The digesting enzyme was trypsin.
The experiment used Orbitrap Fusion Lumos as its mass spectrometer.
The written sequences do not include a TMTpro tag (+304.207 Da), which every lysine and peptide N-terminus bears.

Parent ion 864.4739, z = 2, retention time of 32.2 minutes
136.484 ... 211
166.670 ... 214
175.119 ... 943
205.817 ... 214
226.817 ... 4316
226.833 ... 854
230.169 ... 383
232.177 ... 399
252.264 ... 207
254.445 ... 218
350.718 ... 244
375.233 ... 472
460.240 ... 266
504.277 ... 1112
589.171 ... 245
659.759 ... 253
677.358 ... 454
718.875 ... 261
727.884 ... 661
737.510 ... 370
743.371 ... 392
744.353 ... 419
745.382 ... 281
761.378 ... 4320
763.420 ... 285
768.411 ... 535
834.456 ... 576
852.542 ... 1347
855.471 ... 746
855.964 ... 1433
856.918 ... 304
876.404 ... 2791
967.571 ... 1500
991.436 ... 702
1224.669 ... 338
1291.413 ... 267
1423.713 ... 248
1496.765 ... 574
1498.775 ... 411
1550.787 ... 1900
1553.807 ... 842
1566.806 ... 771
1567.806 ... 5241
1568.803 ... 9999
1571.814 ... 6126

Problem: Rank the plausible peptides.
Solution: KDDQEETVR
How sure: almost certain

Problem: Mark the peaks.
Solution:
175.119  y1
375.233  y3
504.277  y4
677.358  b6^2
718.875  b7-H2O^2
727.884  b7^2
737.510  b1
743.371  y6-H2O
744.353  y6-NH3
761.378  y6
768.411  b8-H2O^2
852.542  b2
855.471  p-H2O^2
855.964  p-NH3^2
876.404  y7
967.571  b3
991.436  y8
1224.669  b5

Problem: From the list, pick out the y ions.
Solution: y1, y3, y4, y6, y7 and y8.

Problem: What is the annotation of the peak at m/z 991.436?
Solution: The signal at m/z 991.436 corresponds to y8, namely the last 8 residues (DDQEETVR), charge 1+.

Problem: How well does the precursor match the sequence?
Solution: Computed m/z 864.4746, giving -0.8 ppm error.

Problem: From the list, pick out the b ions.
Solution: b1, b2, b3, b5, b6 and b7.